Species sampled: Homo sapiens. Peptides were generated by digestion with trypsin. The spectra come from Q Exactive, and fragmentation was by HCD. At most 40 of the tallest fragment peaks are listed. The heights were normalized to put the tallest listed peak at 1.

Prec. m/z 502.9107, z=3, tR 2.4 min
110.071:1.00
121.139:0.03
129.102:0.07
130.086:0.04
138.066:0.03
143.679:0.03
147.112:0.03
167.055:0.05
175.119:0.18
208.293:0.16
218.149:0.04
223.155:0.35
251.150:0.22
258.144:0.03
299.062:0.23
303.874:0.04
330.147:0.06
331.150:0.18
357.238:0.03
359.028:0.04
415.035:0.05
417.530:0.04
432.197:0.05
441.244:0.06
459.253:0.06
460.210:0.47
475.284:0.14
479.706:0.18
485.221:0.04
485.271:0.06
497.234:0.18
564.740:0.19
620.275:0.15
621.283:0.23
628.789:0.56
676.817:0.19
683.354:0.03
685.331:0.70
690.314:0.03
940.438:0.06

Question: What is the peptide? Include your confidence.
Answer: HLC[Carbamidomethyl]RPC[Carbamidomethyl]HNREK
Conf.: 99%
Could also be: none

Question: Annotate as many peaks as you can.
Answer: 110.071 -> imm. H | 129.102 -> y1-18 | 130.086 -> y1-17 | 147.112 -> y1 | 223.155 -> a2 | 251.150 -> b2 | 258.144 -> y2-18 | 497.234 -> parent-17^3 | 620.275 -> y9-17^2 | 628.789 -> y9^2 | 676.817 -> y10-17^2 | 683.354 -> y5 | 685.331 -> y10^2 | 940.438 -> y7